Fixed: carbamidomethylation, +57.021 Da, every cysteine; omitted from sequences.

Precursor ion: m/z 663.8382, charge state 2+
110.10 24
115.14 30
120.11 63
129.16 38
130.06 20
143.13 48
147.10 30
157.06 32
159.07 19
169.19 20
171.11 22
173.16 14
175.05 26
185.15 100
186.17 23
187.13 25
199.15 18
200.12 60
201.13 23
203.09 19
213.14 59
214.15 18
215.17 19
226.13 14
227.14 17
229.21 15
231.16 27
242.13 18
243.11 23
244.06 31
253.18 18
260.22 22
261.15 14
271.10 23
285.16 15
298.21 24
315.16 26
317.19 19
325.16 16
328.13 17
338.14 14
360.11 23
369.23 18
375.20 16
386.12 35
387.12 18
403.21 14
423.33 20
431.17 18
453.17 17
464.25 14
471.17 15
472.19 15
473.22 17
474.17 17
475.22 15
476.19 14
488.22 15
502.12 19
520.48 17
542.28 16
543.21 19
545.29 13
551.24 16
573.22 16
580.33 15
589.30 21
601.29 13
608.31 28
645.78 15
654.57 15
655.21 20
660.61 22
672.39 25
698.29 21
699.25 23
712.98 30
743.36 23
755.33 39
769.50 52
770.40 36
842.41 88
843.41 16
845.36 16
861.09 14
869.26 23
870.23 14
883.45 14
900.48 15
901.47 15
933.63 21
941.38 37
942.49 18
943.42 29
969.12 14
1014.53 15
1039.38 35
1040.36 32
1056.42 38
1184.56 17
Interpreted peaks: 115.14 (a2); 120.11 (F immonium); 129.16 (y1-H2O); 143.13 (b2); 147.10 (y1); 200.12 (b3); 242.13 (y2-H2O); 243.11 (a4 or y2-NH3); 253.18 (b4-H2O); 260.22 (y2); 271.10 (b4); 317.19 (y3); 386.12 (b5); 464.25 (y4); 551.24 (y5); 608.31 (y6); 755.33 (y7); 842.41 (y8); 843.41 (y8 isotope); 845.36 (b10-H2O); 941.38 (y9); 942.49 (y9 isotope); 1056.42 (y10); 1184.56 (y12)
Peptide call: AAGADVSFGSFGLK
How sure: almost certain
Modified residues: none; Molecular formula: C60H91N15O19; Bond coverage: 12 of 13; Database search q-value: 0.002; Termini: one end was not made by the enzyme

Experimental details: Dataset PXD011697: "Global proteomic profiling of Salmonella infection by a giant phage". Species sampled: Salmonella phage SPN3US. Recorded for this sample: material: cells; medium: M9CA medium with glucose. Protease used: trypsin. The spectra were recorded on Orbitrap Fusion Lumos. Fragment m/z values are accurate only to about 0.5.